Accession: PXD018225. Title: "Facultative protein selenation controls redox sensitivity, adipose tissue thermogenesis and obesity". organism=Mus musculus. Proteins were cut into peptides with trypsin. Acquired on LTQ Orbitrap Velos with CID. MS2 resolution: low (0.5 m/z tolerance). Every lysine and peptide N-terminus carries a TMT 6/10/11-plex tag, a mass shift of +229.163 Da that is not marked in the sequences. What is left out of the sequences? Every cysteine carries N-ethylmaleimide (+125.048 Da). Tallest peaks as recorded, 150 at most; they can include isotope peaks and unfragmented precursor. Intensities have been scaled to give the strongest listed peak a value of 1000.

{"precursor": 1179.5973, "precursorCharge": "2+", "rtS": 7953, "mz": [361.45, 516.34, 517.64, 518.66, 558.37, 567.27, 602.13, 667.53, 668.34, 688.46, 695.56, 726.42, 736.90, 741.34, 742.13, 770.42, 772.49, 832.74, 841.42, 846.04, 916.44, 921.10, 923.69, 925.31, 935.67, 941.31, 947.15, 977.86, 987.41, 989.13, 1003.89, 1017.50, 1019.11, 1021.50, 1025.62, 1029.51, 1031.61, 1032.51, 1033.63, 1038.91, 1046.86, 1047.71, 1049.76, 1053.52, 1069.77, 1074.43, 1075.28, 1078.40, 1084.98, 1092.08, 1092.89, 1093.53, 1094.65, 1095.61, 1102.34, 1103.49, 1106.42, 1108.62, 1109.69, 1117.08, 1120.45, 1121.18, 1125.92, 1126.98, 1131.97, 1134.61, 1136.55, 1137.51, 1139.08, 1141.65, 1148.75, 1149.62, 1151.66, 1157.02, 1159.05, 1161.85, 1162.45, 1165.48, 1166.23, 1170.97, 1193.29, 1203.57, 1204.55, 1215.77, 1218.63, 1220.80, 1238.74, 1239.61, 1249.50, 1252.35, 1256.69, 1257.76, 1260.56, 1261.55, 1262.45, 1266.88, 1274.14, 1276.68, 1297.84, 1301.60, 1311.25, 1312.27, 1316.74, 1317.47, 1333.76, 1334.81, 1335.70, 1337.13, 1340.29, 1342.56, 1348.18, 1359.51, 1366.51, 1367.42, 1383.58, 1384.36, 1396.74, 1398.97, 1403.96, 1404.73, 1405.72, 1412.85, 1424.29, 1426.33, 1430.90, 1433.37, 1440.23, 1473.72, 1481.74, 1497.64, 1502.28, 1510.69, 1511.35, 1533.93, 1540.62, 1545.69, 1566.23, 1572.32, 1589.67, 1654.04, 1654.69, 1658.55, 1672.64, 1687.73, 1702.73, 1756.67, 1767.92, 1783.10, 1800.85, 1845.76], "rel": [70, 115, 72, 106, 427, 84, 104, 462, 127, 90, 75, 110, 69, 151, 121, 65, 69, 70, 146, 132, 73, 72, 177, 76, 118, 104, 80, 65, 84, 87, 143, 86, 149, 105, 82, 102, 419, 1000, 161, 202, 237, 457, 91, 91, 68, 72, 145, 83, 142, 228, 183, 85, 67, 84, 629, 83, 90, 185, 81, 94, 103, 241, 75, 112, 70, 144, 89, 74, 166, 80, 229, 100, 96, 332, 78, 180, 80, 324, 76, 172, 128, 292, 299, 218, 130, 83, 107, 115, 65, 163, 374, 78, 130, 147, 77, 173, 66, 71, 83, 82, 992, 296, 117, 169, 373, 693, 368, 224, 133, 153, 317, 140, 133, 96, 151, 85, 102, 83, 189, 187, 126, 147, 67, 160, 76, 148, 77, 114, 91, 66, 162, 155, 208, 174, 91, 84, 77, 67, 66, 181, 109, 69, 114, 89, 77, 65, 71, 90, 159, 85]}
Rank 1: VNDSNCDQELLSLLVDAR, 0.60
Observed mass: 2357.180 Da
Interpreted peaks: [(1256.69, "y11"), (1800.85, "y15"), (558.37, "b3"), (987.41, "b6"), (1102.34, "b7"), (1359.51, "b9"), (1672.64, "b12"), (1238.74, "y11-H2O"), (741.34, "b5-H2O"), (1342.56, "b9-NH3"), (1654.69, "b12-H2O"), (1767.92, "b13-H2O"), (1074.43, "a7"), (1103.49, "b7 13C"), (1257.76, "y11 13C")]